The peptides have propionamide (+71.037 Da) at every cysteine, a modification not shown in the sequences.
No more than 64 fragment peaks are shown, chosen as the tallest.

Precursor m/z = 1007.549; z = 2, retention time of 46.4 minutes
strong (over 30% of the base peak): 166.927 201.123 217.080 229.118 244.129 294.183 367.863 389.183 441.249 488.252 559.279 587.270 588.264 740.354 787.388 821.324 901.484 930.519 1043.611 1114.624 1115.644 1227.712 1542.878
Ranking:
1) DLDKDTVLALVNYIFFK	confident, 99%
Molecular formula: C96H148N20O27 | Theoretical neutral mass: 2013.0823 Da | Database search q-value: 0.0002 | Measured neutral mass: 2013.083 Da
Fragment assignments: 294.183 y2; 441.249 y3; 930.519 y7; 1043.611 y8; 1114.624 y9; 1227.712 y10; 1542.878 y13; 229.118 b2; 587.270 b5; 787.388 b7; 201.123 a2; 559.279 a5; 244.129 int DK

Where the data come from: Proteolysis was carried out with trypsin. MS2 spectra: HCD, acquired on Orbitrap Exploris 240.